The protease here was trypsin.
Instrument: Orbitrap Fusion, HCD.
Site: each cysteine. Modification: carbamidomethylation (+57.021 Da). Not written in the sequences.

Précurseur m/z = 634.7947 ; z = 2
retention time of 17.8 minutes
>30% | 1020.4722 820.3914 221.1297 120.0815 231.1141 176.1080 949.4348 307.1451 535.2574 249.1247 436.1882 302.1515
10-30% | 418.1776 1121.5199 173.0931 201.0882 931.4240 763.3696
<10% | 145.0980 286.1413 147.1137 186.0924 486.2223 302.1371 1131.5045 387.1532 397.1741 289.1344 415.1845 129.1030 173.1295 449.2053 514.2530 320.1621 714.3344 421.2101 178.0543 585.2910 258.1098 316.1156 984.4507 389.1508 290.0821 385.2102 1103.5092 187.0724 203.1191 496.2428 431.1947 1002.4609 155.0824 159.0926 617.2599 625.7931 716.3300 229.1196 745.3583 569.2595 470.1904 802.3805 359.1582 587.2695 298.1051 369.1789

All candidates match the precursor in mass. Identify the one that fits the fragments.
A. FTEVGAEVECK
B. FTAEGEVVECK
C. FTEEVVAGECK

It is B, FTAEGEVVECK.

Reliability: 0.99
Interpreted peaks:
| m/z | ion |
|---|---|
| 1020.4722 | y9 |
| 820.3914 | y7 |
| 221.1297 | a2 |
| 120.0815 | F immonium |
| 231.1141 | b2-H2O |
| 949.4348 | y8 |
| 307.1451 | y2 |
| 535.2574 | y4 |
| 249.1247 | b2 |
| 436.1882 | y3 |
| 302.1515 | b3-H2O |
| 418.1776 | y3-H2O |
| 1121.5199 | y10 |
| 173.0931 | internal TA |
| 201.0882 | internal AE |
| 931.4240 | y8-H2O |
| 763.3696 | y6 |
| 145.0980 | internal TA-CO |
| 286.1413 | internal GEV |
| 147.1137 | y1 |
| 302.1371 | internal TAE |
| 387.1532 | internal AEGE |
| 289.1344 | y2-H2O |
| 415.1845 | internal EGEV |
| 129.1030 | y1-H2O |
| 449.2053 | b4 |
| 320.1621 | b3 |
| 421.2101 | a4 |
| 258.1098 | internal AEG |
| 316.1156 | internal EGE |
| 389.1508 | internal VEC |
| 290.0821 | internal EC |
| 385.2102 | internal GEVV |
| 1103.5092 | y10-H2O |
| 187.0724 | internal EG |
| 431.1947 | b4-H2O |
| 1002.4609 | y9-H2O |
| 155.0824 | internal TA-H2O |
| 617.2599 | b6-H2O |
| 625.7931 | prec-H2O 2+ |
| 716.3300 | b7-H2O |
| 229.1196 | internal EV |
| 745.3583 | y6-H2O |
| 802.3805 | y7-H2O |
| 359.1582 | internal TAEG |
| 298.1051 | internal EGE-H2O |